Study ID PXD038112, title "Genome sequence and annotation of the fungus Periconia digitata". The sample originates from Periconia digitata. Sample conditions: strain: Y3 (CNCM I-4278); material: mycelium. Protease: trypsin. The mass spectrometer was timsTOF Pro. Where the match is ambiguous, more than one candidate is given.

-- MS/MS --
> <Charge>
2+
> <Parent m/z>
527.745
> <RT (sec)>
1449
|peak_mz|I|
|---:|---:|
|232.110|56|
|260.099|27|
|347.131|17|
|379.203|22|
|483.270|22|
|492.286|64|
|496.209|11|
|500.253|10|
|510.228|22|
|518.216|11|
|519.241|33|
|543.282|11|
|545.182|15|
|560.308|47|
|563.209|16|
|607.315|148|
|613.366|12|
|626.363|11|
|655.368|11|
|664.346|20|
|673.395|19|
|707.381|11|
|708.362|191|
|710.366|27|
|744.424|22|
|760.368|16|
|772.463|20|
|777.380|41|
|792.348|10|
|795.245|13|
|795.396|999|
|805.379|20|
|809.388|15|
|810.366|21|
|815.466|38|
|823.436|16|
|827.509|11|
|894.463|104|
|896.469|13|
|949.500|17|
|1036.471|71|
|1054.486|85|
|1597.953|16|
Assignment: C(+57.02)VSTDIFGR
Assignment confidence: 99%
Next best: none close
Mods: carbamidomethylation on C1 | Matched intensity: 75% | Bonds covered: 6 of 8 | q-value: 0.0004 | Protein match: ATP-dependent RNA helicase SUB2 (PDIGIT_LOCUS12534, A0A9W4URC6) | Stretches of unproven order: F7-R9
Peak identities: 232.110 a2; 347.131 b3; 379.203 y3; 492.286 y4; 519.241 parent-NH3^2; 563.209 b5; 607.315 y5; 708.362 y6; 777.380 y7-H2O; 795.396 y7; 894.463 y8; 1054.486 parent